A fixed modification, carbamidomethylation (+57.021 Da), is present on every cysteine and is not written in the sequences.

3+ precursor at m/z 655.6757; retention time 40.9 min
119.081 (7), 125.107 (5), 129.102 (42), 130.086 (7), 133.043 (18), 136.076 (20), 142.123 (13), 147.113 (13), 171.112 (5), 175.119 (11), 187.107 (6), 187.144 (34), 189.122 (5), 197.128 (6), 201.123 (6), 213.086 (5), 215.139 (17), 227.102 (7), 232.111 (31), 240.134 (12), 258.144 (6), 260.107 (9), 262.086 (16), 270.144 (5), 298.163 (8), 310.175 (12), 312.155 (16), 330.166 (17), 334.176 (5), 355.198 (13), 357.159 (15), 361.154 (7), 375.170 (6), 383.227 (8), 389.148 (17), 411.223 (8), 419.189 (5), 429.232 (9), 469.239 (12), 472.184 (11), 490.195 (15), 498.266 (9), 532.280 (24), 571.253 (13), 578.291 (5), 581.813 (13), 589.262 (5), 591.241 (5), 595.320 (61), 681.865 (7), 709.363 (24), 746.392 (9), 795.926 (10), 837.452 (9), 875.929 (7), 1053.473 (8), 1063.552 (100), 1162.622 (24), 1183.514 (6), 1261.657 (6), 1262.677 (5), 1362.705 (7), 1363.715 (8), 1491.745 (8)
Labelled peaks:
175.119 → y1+
498.266 → y4+
595.320 → y5+
298.163 → y5++
709.363 → y6+
837.452 → y7+
1063.552 → y9+
532.280 → y9++
1162.622 → y10+
581.813 → y10++
681.865 → y12++
746.392 → y13++
795.926 → y14++
215.139 → b2+
375.170 → b3+
578.291 → y5-NH3+
197.128 → b2-H2O+
357.159 → b3-H2O+
187.144 → a2+
201.123 → internal TV
227.102 → internal PE
232.111 → internal CV-CO
240.134 → internal EK-H2O
258.144 → internal EK
260.107 → internal CV
262.086 → internal TC
312.155 → internal VET-H2O
330.166 → internal VET
355.198 → internal PEK
361.154 → internal TCV
389.148 → internal CVE
429.232 → internal VETV
469.239 → internal PEKN
490.195 → internal TCVE
133.043 → Imm-C(cam)
First choice: ITCVETVVPEKNPPPER (99%)
Mods: only the fixed ones; Precursor mass error: +0.8 ppm; Matched intensity: 70%; Bonds covered: 11 of 16; Protein: Tyrosine-protein kinase BTK (BTK, Q06187); Organism: Homo sapiens; Measured neutral mass: 1964.005 Da; Residues whose order the peaks leave open: I1-T2, T6-V7, P9-E10, P14-E16

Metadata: The sample was obtained from Homo sapiens. Sample details: clinical group: histologically normal; time: adult; material: B cells; extract: basic reversed-phase peptide fractionation; method: basic reversed-phase fractionation, LTQ Orbitrap Elite; fraction: 01. Peptides were generated by digestion with trypsin. Precursors were fragmented using HCD.